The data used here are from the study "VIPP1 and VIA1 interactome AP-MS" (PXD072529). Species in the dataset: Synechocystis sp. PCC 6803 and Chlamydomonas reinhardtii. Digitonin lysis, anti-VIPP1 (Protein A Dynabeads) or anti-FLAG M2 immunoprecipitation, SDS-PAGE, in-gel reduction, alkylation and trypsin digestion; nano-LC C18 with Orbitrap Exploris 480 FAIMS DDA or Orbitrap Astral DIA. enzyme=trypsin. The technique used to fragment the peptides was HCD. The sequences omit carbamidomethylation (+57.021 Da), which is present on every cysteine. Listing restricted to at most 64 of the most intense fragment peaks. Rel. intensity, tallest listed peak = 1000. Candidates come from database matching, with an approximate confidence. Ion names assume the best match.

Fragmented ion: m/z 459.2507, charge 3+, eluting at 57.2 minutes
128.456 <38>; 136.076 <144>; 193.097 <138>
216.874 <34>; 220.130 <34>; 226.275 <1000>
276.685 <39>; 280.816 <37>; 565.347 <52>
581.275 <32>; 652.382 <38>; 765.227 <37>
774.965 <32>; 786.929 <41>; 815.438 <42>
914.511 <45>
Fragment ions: 565.347 y5+, 652.382 y6+ +S, 815.438 y7+ +Y, 914.511 y8+ +V, 193.097 a2+, 136.076 immonium Y
Assignment: GYQLVYSPHIAK (prob. 90%)
Modifications: none | Chemical formula: C65H98N16O17 | Monoisotopic mass: 1374.7296 Da | Cleavages seen: 4 of 11 | Protein match: threonine--tRNA ligase (CHLRE_10g421600v5, A0A2K3D985) | Residues: 274-285 | Protein's organism: Chlamydomonas reinhardtii | Measured neutral mass: 1374.730 Da